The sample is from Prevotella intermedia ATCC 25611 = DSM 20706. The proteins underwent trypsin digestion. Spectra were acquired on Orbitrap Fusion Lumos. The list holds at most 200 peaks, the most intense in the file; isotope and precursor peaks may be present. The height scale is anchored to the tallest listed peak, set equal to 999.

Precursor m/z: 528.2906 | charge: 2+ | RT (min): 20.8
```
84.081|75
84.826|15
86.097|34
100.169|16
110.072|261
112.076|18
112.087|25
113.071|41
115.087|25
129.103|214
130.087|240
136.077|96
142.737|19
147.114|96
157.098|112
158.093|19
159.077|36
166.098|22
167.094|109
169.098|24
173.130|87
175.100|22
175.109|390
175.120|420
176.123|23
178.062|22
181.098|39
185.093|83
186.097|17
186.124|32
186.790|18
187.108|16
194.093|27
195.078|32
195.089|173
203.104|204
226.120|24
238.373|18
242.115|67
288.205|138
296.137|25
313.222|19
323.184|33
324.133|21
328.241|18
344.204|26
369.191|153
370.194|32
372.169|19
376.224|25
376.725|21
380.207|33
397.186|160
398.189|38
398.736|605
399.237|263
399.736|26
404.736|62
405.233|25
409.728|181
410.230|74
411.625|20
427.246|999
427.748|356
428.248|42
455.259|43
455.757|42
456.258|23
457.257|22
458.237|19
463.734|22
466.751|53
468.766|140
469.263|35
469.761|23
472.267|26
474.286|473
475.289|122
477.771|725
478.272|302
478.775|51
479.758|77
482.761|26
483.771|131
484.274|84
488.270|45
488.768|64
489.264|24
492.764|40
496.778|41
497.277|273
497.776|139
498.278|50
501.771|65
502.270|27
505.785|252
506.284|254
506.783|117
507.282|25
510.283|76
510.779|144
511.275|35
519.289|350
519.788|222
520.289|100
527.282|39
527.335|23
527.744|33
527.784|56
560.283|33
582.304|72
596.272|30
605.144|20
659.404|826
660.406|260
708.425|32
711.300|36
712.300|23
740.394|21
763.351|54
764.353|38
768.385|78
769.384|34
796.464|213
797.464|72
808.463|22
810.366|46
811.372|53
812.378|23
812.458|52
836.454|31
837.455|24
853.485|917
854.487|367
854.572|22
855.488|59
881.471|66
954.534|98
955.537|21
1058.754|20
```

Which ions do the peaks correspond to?
y1	175.120
y2	288.205
y3	474.286
y4	659.404
y5	796.464
y5^2	398.736
y6	853.485
y6^2	427.246
y7	954.534
y7^2	477.771
b2	203.104
b4	397.186
b5	582.304
b6	768.385
b7	881.471
y1-NH3	158.093
y6-NH3	836.454
y7-H2O^2	468.766
b2-H2O	185.093
b3-H2O	242.115
a2	175.109
a4	369.191
a6	740.394
parent-H2O^2	519.289
internal TG	159.077
internal GH-CO	167.094
internal GH	195.089
internal TGH	296.137
internal HK[Carbamidomethyl]	323.184
internal GHK[Carbamidomethyl]	380.207
immonium L/I	86.097
immonium H	110.072
immonium R-NH3	112.087
y1 isotope	176.123
b2-H2O isotope	186.097
a4 isotope	370.194
b4 isotope	398.189
y5^2 isotope	399.237
y5^2 2nd isotope	399.736
y6^2 isotope	427.748
y6^2 2nd isotope	428.248
y7-H2O^2 isotope	469.263
y7-H2O^2 2nd isotope	469.761
y3 isotope	475.289
y7^2 isotope	478.272
y7^2 2nd isotope	478.775
parent-H2O^2 isotope	519.788
parent-H2O^2 2nd isotope	520.289
y4 isotope	660.406
b6 isotope	769.384
y5 isotope	797.464
y6-NH3 isotope	837.455
y6 isotope	854.487
y6 2nd isotope	855.488
y7 isotope	955.537

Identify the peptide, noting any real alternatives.
TTGHK[Carbamidomethyl]WLR (0.90)

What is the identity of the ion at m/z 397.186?
At m/z 397.186 the ion is b4, which denotes the first 4 residues (TTGH), charge 1+.